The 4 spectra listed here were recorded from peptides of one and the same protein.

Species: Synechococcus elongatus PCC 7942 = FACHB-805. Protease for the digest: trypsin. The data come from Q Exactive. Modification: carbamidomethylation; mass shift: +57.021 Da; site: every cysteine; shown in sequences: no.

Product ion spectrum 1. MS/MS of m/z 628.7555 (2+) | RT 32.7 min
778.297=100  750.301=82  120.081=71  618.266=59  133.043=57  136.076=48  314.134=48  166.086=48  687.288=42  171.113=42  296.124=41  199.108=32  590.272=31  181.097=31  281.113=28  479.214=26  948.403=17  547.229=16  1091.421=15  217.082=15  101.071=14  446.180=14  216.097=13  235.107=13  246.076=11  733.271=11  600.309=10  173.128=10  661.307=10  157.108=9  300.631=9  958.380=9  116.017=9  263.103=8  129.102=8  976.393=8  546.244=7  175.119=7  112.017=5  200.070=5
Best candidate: RCETACPTDF, 99%
Annotated peaks:
778.297=100[b_6]  750.301=82[a_6]  120.081=71[imm(F)]  618.266=59[b_5]  133.043=57[imm(C(cam))]  136.076=48[?]  314.134=48[int. PTD]  166.086=48[y_1]  687.288=42[?]  171.113=42[?]  296.124=41[int. PTD-H2O]  199.108=32[?]  590.272=31[a_5]  181.097=31[?]  281.113=28[y_2]  479.214=26[y_4]  948.403=17[a_8]  547.229=16[b_4]  1091.421=15[b_9]  217.082=15[?]  101.071=14[?]  446.180=14[b_3]  216.097=13[?]  235.107=13[?]  246.076=11[?]  733.271=11[?]  600.309=10[?]  173.128=10[?]  661.307=10[?]  157.108=9[?]  300.631=9[b_5-H2O^2+]  958.380=9[b_8-H2O]  116.017=9[?]  263.103=8[y_2-H2O]  129.102=8[?]  976.393=8[b_8]  546.244=7[?]  175.119=7[?]  112.017=5[?]  200.070=5[?]

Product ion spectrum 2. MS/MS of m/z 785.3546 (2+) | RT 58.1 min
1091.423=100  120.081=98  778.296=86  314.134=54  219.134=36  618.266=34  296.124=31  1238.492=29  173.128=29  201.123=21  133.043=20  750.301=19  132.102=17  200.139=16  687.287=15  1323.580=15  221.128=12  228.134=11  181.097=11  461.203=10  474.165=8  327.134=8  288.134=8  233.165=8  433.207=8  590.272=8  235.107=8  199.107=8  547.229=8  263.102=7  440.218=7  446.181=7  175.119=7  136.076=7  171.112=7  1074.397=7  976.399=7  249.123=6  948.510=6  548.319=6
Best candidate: RCETACPTDFLSI, 99%
Annotated peaks:
1091.423=100[b_9]  120.081=98[imm(F)]  778.296=86[b_6]  314.134=54[int. PTD]  219.134=36[y_2]  618.266=34[b_5]  296.124=31[int. PTD-H2O]  1238.492=29[b_10]  173.128=29[?]  201.123=21[y_2-H2O]  133.043=20[imm(C(cam))]  750.301=19[a_6]  132.102=17[y_1]  200.139=16[?]  687.287=15[?]  1323.580=15[?]  221.128=12[?]  228.134=11[?]  181.097=11[int. PT-H2O]  461.203=10[int. PTDF]  474.165=8[int. CPTD]  327.134=8[?]  288.134=8[?]  233.165=8[?]  433.207=8[?]  590.272=8[a_5]  235.107=8[int. DF-CO]  199.107=8[int. PT]  547.229=8[b_4]  263.102=7[int. DF]  440.218=7[?]  446.181=7[b_3]  175.119=7[?]  136.076=7[?]  171.112=7[int. PT-CO]  1074.397=7[b_9-NH3]  976.399=7[b_8]  249.123=6[?]  948.510=6[?]  548.319=6[?]

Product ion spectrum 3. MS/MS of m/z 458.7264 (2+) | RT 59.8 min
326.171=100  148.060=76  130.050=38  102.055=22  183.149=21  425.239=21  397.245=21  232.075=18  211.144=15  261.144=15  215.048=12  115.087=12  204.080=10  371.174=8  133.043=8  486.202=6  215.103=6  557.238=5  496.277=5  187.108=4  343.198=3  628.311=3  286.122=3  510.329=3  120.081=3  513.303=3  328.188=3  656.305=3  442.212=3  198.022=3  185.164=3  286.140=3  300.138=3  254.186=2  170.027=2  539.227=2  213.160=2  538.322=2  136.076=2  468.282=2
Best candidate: ACPLDVLE, 99%
Annotated peaks:
326.171=100[int. PLD]  148.060=76[y_1]  130.050=38[y_1-H2O]  102.055=22[imm(E)]  183.149=21[?]  425.239=21[int. PLDV]  397.245=21[?]  232.075=18[b_2]  211.144=15[?]  261.144=15[y_2]  215.048=12[?]  115.087=12[?]  204.080=10[a_2]  371.174=8[int. CPL]  133.043=8[imm(C(cam))]  486.202=6[int. CPLD]  215.103=6[?]  557.238=5[b_5]  496.277=5[?]  187.108=4[?]  343.198=3[?]  628.311=3[a_6]  286.122=3[?]  510.329=3[?]  120.081=3[?]  513.303=3[?]  328.188=3[int. LDV]  656.305=3[b_6]  442.212=3[b_4]  198.022=3[?]  185.164=3[?]  286.140=3[?]  300.138=3[?]  254.186=2[?]  170.027=2[?]  539.227=2[b_5-H2O]  213.160=2[?]  538.322=2[int. PLDVL]  136.076=2[?]  468.282=2[?]

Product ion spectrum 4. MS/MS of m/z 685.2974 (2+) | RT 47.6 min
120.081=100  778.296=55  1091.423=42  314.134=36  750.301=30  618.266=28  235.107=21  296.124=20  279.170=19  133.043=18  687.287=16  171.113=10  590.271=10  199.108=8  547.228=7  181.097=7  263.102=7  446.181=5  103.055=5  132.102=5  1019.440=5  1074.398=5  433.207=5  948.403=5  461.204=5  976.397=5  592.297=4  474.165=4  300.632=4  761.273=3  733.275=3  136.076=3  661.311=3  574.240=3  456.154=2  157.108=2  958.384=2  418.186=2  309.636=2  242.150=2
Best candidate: RCETACPTDFL, 99%
Annotated peaks:
120.081=100[imm(F)]  778.296=55[b_6]  1091.423=42[b_9]  314.134=36[int. PTD]  750.301=30[a_6]  618.266=28[b_5]  235.107=21[int. DF-CO]  296.124=20[int. PTD-H2O]  279.170=19[y_2]  133.043=18[imm(C(cam))]  687.287=16[?]  171.113=10[int. PT-CO]  590.271=10[a_5]  199.108=8[int. PT]  547.228=7[b_4]  181.097=7[int. PT-H2O]  263.102=7[int. DF]  446.181=5[b_3]  103.055=5[?]  132.102=5[y_1]  1019.440=5[?]  1074.398=5[b_9-NH3]  433.207=5[?]  948.403=5[a_8]  461.204=5[int. PTDF]  976.397=5[b_8]  592.297=4[y_5]  474.165=4[int. CPTD]  300.632=4[b_5-H2O^2+]  761.273=3[b_6-NH3]  733.275=3[?]  136.076=3[?]  661.311=3[?]  574.240=3[?]  456.154=2[?]  157.108=2[?]  958.384=2[b_8-H2O]  418.186=2[a_3]  309.636=2[b_5^2+]  242.150=2[?]

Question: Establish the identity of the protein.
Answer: Photosystem I iron-sulfur center (psaC, Q31QV2).

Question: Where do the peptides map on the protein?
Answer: ACPLDVLE (20-27), RCETACPTDF (53-62), RCETACPTDFL (53-63), RCETACPTDFLSI (53-65).

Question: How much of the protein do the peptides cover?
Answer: 21 of its 81 residues (26%).